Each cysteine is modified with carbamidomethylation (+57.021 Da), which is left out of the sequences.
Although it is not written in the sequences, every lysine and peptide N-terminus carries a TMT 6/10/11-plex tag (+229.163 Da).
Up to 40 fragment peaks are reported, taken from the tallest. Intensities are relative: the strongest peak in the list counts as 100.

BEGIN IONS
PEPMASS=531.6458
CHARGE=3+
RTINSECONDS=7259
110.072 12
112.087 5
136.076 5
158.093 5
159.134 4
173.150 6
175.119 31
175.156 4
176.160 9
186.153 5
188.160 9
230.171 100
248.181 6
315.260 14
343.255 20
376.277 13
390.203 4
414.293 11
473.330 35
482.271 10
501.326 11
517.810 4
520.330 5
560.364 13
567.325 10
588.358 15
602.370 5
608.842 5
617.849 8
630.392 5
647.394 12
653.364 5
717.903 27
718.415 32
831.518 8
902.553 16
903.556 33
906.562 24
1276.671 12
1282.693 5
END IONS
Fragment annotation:
112.087 immonium R-NH3
158.093 y1-NH3
175.119 y1
230.171 cleaved tag
390.203 b1
482.271 b4 2+
567.325 b6 2+
602.370 y9 2+
608.842 b7-H2O 2+
617.849 b7 2+
630.392 y6
653.364 b8 2+
Match: CSKEVATAIR (prob. 99%)
Mods: only the fixed ones | Chemical formula: C62[13C]8H123N17[15N]2O20S | Theoretical neutral mass: 1591.9122 Da | Matched intensity: 34% | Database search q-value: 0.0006 | Source protein: Small ribosomal subunit protein uS5 (Rps2, P25444) | Taxon: Mus musculus | Residues the ladder does not order: S2-E4, V5-A6

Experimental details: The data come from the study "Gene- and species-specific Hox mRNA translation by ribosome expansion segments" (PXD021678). The analysed material came from Mus musculus. 4xS1m aptamer RNA affinity pulldown from cryomilled lysates, RNase A elution, reduction/alkylation, trypsin digestion, C18 desalting, TMT 6plex labelling; nano-UPLC C18 180 min gradient, Orbitrap Elite data-dependent top-15 HCD. Sample details: strain: C3H/10T1/2; material: cell lysate; extract: 4xS1m aptamer RNA pulldown, RNase A eluate. Protein cleavage by trypsin. Recorded with HCD fragmentation (instrument: LTQ Orbitrap Elite).